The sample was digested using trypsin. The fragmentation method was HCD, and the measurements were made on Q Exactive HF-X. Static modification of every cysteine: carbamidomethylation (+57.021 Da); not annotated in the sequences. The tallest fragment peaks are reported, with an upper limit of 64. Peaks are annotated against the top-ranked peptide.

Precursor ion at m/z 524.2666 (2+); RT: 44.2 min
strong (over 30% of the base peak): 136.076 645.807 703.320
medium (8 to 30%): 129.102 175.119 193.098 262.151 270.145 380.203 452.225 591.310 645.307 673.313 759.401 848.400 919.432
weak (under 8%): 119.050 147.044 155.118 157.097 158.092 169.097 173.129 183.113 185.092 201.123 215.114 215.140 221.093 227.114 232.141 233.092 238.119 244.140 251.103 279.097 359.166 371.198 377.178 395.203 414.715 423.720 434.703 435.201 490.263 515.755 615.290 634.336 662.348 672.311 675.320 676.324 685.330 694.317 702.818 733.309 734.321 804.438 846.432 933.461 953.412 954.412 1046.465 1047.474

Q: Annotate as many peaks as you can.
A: 175.119 -> y1+ | 685.330 -> y5+ | 848.400 -> y6+ | 919.432 -> y7+ | 158.092 -> y1-NH3+ | 183.113 -> b2-NH3+ | 515.755 -> prec-NH3++ | 136.076 -> Y immonium

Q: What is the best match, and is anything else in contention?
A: KAYAEFYR (confident)
Likely co-fragmented peptide: YDSRPGGYGYGYGR/3 at m/z 523.24, with 232.141 -> y2+ | 279.097 -> b2+ | 395.203 -> y3+ | 452.225 -> y4+ | 615.290 -> y5+ | 672.311 -> y6+ | 953.412 -> b9+ | 1046.465 -> y10+